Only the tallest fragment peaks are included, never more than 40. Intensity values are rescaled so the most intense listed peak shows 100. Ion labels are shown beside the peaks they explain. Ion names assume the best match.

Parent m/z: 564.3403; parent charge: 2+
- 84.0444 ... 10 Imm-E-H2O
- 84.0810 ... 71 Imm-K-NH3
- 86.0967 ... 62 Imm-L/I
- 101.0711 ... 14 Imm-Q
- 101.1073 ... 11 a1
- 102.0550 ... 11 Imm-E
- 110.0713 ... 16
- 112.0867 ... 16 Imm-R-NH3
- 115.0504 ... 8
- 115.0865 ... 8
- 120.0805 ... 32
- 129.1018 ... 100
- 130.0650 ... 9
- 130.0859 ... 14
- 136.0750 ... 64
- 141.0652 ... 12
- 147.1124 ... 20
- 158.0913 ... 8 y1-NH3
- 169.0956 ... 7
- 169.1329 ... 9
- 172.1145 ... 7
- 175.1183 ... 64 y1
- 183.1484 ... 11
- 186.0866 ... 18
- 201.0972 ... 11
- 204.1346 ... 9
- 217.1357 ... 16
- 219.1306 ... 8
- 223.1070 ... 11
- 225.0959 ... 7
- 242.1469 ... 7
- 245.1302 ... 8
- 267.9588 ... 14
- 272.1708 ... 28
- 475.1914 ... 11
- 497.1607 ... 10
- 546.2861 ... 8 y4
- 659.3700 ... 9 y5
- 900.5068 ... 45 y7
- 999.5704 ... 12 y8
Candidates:
1. KVLQLEIER | almost certain, 99%
Chemical formula: C50H90N14O15
Bond coverage: 5 of 8
Species: Nitrospira moscoviensis
Stretches of unproven order: L3-Q4, E6-E8

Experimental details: Source species: Nitrospira moscoviensis. Enzyme: trypsin. Instrument | Q Exactive.